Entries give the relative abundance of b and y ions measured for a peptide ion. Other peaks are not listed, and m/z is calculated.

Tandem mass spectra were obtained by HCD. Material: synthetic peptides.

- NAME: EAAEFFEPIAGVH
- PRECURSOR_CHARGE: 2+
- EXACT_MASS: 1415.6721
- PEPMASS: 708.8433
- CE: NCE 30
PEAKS
156.077 <26> y(1)
201.087 <71> b(2)
255.145 <6> y(2)
272.124 <27> b(3)
297.174 <3> y(6)++
312.167 <24> y(3)
383.204 <27> y(4)
401.167 <19> b(4)
496.288 <4> y(5)
508.764 <3> y(9)++
548.235 <8> b(5)
593.341 <100> y(6)
695.304 <3> b(6)
722.383 <27> y(7)
824.346 <1> b(7)
869.452 <51> y(8)
1016.520 <37> y(9)
1145.563 <11> y(10)
1216.600 <6> y(11)
$$$$

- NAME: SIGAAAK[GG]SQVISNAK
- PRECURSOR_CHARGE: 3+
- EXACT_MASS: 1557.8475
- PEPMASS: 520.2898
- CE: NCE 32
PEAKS
147.113 <10> y(1)
201.123 <42> b(2)
218.150 <12> y(2)
258.145 <17> b(3)
329.182 <4> b(4)
332.193 <14> y(3)
419.225 <64> y(4)
514.280 <8> b(10)++
532.309 <60> y(5)
544.807 <26> y(9)++
580.325 <23> y(10)++
614.338 <4> b(12)++
615.844 <15> y(11)++
631.377 <38> y(6)
651.362 <12> y(12)++
671.360 <6> b(13)++
679.873 <20> y(13)++
713.394 <3> b(7)
759.436 <21> y(7)
846.468 <100> y(8)
928.485 <1> b(9)
1027.553 <2> b(10)
1088.606 <23> y(9)
1159.643 <10> y(10)
1230.680 <3> y(11)
$$$$

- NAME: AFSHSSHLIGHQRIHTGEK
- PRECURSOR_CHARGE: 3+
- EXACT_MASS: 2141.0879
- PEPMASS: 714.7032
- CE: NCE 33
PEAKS
147.113 <16> y(1)
219.113 <22> b(2)
333.177 <23> y(3)
377.667 <5> b(7)++
434.225 <25> y(4)
443.204 <9> b(4)
530.236 <18> b(5)
571.283 <8> y(5)
581.807 <9> y(10)++
638.349 <17> y(11)++
694.891 <10> y(12)++
763.421 <20> y(13)++
806.937 <48> y(14)++
850.453 <100> y(15)++
854.943 <22> b(15)++
867.411 <9> b(8)
918.982 <28> y(16)++
962.498 <62> y(17)++
998.498 <8> b(18)++
1162.608 <24> y(10)
1275.692 <6> y(11)
$$$$

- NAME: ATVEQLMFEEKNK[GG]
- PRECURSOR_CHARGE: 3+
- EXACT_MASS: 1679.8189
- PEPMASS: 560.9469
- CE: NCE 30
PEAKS
173.092 <51> b(2)
261.156 <28> y(1)
375.199 <26> y(2)
401.203 <10> b(4)
454.727 <16> y(6)++
503.294 <36> y(3)
520.247 <9> y(7)++
529.262 <18> b(5)
632.336 <69> y(4)
640.819 <9> y(9)++
642.346 <25> b(6)
705.340 <15> y(10)++
754.874 <6> y(11)++
761.379 <62> y(5)
773.386 <10> b(7)
908.447 <100> y(6)
1039.488 <46> y(7)
1152.572 <19> y(8)
$$$$

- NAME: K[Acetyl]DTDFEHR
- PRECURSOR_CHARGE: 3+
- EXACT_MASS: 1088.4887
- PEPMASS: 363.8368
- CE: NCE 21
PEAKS
156.593 <14> y(2)++
175.119 <14> y(1)
221.114 <3> y(3)++
286.140 <22> b(2)
294.648 <48> y(4)++
312.178 <58> y(2)
352.162 <17> y(5)++
387.187 <8> b(3)
402.685 <60> y(6)++
441.220 <33> y(3)
458.196 <4> b(7)++
460.199 <100> y(7)++
502.214 <44> b(4)
588.289 <21> y(4)
649.283 <10> b(5)
703.316 <21> y(5)
778.325 <2> b(6)
$$$$

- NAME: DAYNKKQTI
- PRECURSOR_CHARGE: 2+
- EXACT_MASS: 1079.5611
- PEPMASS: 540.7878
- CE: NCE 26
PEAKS
187.071 <29> b(2)
233.150 <43> y(2)
350.135 <14> b(3)
447.756 <100> y(7)++
475.241 <57> b(8)++
483.274 <100> y(8)++
617.398 <14> y(5)
720.367 <14> b(6)
731.441 <43> y(6)
848.426 <29> b(7)
894.504 <29> y(7)
$$$$

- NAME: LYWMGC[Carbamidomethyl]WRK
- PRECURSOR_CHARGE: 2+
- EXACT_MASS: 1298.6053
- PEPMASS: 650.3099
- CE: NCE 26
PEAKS
147.113 <2> y(1)
277.155 <26> b(2)
303.214 <3> y(2)
419.197 <2> y(6)++
463.234 <26> b(3)
489.293 <3> y(3)
512.236 <100> y(7)++
593.768 <40> y(8)++
594.274 <23> b(4)
649.324 <7> y(4)
651.296 <16> b(5)
706.345 <58> y(5)
837.386 <53> y(6)
1023.465 <71> y(7)
1186.528 <3> y(8)
$$$$

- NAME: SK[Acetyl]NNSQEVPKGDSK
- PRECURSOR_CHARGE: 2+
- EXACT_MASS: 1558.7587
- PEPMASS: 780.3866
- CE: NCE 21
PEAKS
234.145 <51> y(2)
258.145 <16> b(2)
372.188 <4> b(3)
406.193 <14> y(4)
486.231 <4> b(4)
573.263 <4> b(5)
631.341 <100> y(6)
651.818 <12> y(12)++
730.409 <6> y(7)
830.364 <7> b(7)
859.452 <6> y(8)
929.432 <35> b(8)
1074.543 <5> y(10)
1302.628 <12> y(12)
1326.628 <39> b(12)
$$$$

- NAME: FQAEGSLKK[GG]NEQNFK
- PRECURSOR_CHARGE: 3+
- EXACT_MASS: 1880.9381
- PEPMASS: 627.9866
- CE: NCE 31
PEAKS
147.113 <5> y(1)
276.134 <33> b(2)
294.181 <7> y(2)
347.171 <6> b(3)
408.224 <6> y(3)
511.257 <1> y(7)++
536.283 <5> y(4)
575.304 <8> y(8)++
631.846 <6> y(9)++
665.325 <4> y(5)
675.362 <5> y(10)++
703.873 <29> y(11)++
768.394 <21> y(12)++
779.368 <10> y(6)
803.913 <100> y(13)++
867.942 <6> y(14)++
1021.506 <12> y(7)
1149.601 <5> y(8)
1262.685 <2> y(9)
$$$$

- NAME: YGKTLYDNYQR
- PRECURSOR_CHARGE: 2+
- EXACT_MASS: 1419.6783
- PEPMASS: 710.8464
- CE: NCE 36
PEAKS
175.119 <20> y(1)
221.092 <3> b(2)
303.178 <2> y(2)
349.187 <13> b(3)
450.235 <19> b(4)
466.241 <6> y(3)
580.284 <69> y(4)
600.804 <6> y(9)++
629.315 <2> y(10)++
695.311 <30> y(5)
858.374 <83> y(6)
971.458 <78> y(7)
1072.506 <100> y(8)
1257.622 <3> y(10)
$$$$

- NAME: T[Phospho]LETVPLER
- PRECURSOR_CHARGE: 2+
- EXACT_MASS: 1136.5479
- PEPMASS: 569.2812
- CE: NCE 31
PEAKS
175.119 <11> y(1)
257.653 <7> y(4)++
295.105 <4> b(2)
304.162 <1> y(2)
417.246 <1> y(3)
424.148 <3> b(3)
514.298 <95> y(4)
613.367 <22> y(5)
714.414 <100> y(6)
843.457 <57> y(7)
956.541 <29> y(8)
$$$$

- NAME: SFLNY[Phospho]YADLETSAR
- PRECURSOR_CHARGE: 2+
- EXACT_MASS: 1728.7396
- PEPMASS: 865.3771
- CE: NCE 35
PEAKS
175.119 <33> y(1)
235.108 <93> b(2)
246.156 <7> y(2)
333.188 <17> y(3)
348.192 <6> b(3)
434.236 <56> y(4)
563.278 <34> y(5)
676.362 <100> y(6)
791.389 <50> y(7)
862.427 <71> y(8)
1025.490 <5> y(9)
1268.520 <34> y(10)
1382.562 <20> y(11)
$$$$

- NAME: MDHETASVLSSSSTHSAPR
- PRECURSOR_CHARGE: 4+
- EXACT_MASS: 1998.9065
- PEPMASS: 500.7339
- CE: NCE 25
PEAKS
272.172 <3> y(2)
334.677 <1> y(6)++
339.497 <1> y(10)+++
343.209 <1> y(3)
377.191 <7> y(11)+++
378.193 <4> y(7)++
386.650 <3> b(7)++
421.709 <11> y(8)++
430.241 <6> y(4)
436.184 <4> b(8)++
465.225 <28> y(9)++
508.741 <100> y(10)++
513.176 <3> b(4)
565.283 <52> y(11)++
567.300 <5> y(5)
614.224 <1> b(5)
614.818 <3> y(12)++
658.334 <4> y(13)++
668.347 <3> y(6)
685.261 <7> b(6)
772.293 <17> b(7)
842.411 <1> y(8)
871.361 <15> b(8)
$$$$

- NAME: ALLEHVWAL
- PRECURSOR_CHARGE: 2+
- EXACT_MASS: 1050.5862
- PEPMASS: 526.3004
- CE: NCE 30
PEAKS
132.102 <100> y(1)
185.128 <57> b(2)
203.139 <38> y(2)
298.213 <9> b(3)
389.218 <4> y(3)
425.235 <6> b(7)++
427.255 <4> b(4)
564.314 <13> b(5)
663.382 <28> b(6)
754.388 <7> y(6)
849.462 <27> b(7)
867.472 <24> y(7)
920.499 <40> b(8)
$$$$